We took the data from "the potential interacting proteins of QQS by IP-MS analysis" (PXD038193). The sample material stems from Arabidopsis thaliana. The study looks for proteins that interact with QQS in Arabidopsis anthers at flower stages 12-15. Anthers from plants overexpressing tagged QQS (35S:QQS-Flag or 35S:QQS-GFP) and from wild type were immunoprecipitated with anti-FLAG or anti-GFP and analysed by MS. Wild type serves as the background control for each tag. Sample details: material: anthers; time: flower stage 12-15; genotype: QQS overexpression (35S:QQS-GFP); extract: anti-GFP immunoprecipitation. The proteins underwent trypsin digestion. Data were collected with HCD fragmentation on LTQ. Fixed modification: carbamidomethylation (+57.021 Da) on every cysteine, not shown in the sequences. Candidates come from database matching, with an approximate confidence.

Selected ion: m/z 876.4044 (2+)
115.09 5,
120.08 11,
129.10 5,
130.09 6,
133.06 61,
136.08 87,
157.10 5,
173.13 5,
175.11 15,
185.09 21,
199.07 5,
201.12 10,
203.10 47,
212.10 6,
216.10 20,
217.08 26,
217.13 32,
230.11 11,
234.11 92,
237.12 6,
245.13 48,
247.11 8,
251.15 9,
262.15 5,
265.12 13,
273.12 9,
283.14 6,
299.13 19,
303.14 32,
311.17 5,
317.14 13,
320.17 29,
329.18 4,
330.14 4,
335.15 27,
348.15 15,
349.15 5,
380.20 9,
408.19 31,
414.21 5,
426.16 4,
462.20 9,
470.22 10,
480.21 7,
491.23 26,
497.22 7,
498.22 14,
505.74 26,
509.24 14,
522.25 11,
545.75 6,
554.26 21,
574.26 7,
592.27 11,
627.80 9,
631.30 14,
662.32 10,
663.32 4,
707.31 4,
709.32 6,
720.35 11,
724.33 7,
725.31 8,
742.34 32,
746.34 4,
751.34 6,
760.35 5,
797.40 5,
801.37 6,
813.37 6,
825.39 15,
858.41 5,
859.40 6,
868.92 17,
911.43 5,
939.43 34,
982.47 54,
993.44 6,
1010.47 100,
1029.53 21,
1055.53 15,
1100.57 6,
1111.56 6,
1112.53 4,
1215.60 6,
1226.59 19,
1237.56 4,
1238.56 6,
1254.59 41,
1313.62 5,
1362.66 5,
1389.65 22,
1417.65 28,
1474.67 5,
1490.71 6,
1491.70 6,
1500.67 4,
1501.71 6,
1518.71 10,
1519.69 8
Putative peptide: YRPSSAYNAPFYTTN
ID confidence: confident
Other contenders: none found
PTMs: none
Monoisotopic mass: 1750.7951 Da
Error: -0.5 ppm
Explained intensity: 75%
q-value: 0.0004
Observed mass: 1750.794 Da
Cleavage: one end was not made by the enzyme
Order not shown by the fragments: Y1-R2, P3-A6
Peak labels: 133.06 -> y1 | 234.11 -> y2 | 335.15 -> y3 | 498.22 -> y4 | 742.34 -> y6 | 813.37 -> y7 | 320.17 -> b2 | 662.32 -> b6 | 825.39 -> b7 | 939.43 -> b8 | 470.22 -> b8^2 | 1010.47 -> b9 | 505.74 -> b9^2 | 554.26 -> b10^2 | 1254.59 -> b11 | 627.80 -> b11^2 | 1417.65 -> b12 | 709.32 -> b12^2 | 1518.71 -> b13 | 216.10 -> y2-18 | 217.08 -> y2-17 | 317.14 -> y3-18 | 480.21 -> y4-18 | 724.33 -> y6-18 | 725.31 -> y6-17 | 303.14 -> b2-17 | 574.26 -> b5-17 | 993.44 -> b9-17 | 497.22 -> b9-17^2 | 545.75 -> b10-17^2 | 1237.56 -> b11-17 | 1500.67 -> b13-18 | 751.34 -> b13-17^2 | 801.37 -> b14-18^2 | 911.43 -> a8 | 982.47 -> a9 | 1226.59 -> a11 | 1389.65 -> a12 | 157.10 -> internal PS-28 | 175.11 -> internal TT-28 | 185.09 -> internal PS | 203.10 -> internal TT | 217.13 -> internal PF-28 | 237.12 -> internal YT-28 | 245.13 -> internal PF | 247.11 -> internal YT-18 | 265.12 -> internal YT | 408.19 -> internal PFY | 509.24 -> internal PFYT | 120.08 -> imm. F | 136.08 -> imm. Y | 1238.56 -> b11-17+i